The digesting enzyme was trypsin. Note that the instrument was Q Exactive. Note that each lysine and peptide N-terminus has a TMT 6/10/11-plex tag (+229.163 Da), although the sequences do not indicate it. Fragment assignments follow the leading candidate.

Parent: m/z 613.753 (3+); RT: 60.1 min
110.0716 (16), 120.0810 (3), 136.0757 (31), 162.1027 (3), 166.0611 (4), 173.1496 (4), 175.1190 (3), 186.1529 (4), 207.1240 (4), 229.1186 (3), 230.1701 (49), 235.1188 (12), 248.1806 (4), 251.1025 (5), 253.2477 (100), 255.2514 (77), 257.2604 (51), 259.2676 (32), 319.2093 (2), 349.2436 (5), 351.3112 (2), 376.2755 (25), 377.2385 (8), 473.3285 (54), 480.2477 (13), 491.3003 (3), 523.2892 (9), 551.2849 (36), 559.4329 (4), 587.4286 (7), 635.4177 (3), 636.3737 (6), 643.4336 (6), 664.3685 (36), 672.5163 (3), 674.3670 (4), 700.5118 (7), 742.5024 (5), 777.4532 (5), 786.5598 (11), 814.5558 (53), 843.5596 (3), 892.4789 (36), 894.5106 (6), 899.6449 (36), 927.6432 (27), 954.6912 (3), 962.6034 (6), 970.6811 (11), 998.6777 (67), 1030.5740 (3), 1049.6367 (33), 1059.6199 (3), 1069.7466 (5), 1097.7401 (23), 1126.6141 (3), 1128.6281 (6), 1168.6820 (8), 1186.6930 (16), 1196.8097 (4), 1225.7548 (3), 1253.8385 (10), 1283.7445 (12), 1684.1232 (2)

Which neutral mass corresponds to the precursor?
The m/z less the proton mass (1.00728), all multiplied by 3, is 1838.237 Da.

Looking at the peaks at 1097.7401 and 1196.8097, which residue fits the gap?
Delta = 99.0696; match: valine (V) (residue mass 99.0684).

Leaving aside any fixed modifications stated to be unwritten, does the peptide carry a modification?
Negative.

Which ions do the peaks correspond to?
y(1) +K = 376.2755; y(2) +P = 473.3285; y(4) +GI = 643.4336; y(5) +V = 742.5024; b(1) +K = 587.4286; b(2) +L = 700.5118; b(3) +N = 814.5558; b(4) +I = 927.6432; b(5) +A = 998.6777; b(6) +V = 1097.7401; b(7) +V = 1196.8097; b(8) +G = 1253.8385; a(1) = 559.4329; a(2) = 672.5163; a(3) = 786.5598; a(4) = 899.6449; a(5) = 970.6811; a(6) = 1069.7466; whole tag = 230.1701

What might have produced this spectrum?
KLNIAVVGIPK (99%)

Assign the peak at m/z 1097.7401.
m/z 1097.7401 is assigned as b(6), that is, the first 6 residues (KLNIAV), charge 1+.

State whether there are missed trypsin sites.
1; cleavage was missed after K1.

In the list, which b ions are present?
b1, b2, b3, b4, b5, b6, b7 and b8.